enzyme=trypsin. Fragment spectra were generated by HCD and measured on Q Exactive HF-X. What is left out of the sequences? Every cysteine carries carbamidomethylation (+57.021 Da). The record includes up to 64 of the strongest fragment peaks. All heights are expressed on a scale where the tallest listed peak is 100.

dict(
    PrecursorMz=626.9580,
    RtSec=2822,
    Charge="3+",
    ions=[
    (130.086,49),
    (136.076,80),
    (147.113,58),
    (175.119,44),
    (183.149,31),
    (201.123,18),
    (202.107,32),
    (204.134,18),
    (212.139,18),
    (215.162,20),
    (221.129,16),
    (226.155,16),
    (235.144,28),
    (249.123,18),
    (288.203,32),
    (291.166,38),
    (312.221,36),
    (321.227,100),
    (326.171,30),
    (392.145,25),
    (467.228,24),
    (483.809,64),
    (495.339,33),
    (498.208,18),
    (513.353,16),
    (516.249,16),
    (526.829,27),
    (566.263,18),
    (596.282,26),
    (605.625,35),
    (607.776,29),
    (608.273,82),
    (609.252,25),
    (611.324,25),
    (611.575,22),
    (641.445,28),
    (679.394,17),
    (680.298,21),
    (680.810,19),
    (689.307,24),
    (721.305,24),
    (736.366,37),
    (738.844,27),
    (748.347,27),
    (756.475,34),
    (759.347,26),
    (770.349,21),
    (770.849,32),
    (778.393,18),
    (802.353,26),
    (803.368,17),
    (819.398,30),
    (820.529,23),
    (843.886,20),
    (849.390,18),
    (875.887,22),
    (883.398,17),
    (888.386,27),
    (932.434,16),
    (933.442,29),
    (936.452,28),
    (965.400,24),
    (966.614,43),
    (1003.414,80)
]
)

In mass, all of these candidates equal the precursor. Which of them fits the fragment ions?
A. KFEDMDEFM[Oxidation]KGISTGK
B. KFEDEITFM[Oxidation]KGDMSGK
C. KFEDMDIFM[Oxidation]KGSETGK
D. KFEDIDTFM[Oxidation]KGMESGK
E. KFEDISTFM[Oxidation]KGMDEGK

Choose D, KFEDIDTFM[Oxidation]KGMESGK.

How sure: 99%
Fragment matches:
  147.113 y1
  204.134 y2
  291.166 y3
  608.273 y6
  736.366 y7
  883.398 y8
  566.263 y10 2+
  802.353 y14 2+
  875.887 y15 2+
  748.347 b6
  130.086 y1-NH3
  819.398 y8-CH4SO
  770.349 y14-CH4SO 2+
  843.886 y15-CH4SO 2+
  605.625 precursor-CH4SO 3+
  392.145 int(FED)
  770.849 y14-CH4SO 2+ iso1
Further peaks fit a co-eluting peptide: FREYYEDM[Oxidation]KYVPLDLRPKK [z=4] - b4 596.282, y5 641.445, y6 756.475, b5 759.347, b6 888.386, y8 966.614, b7 1003.414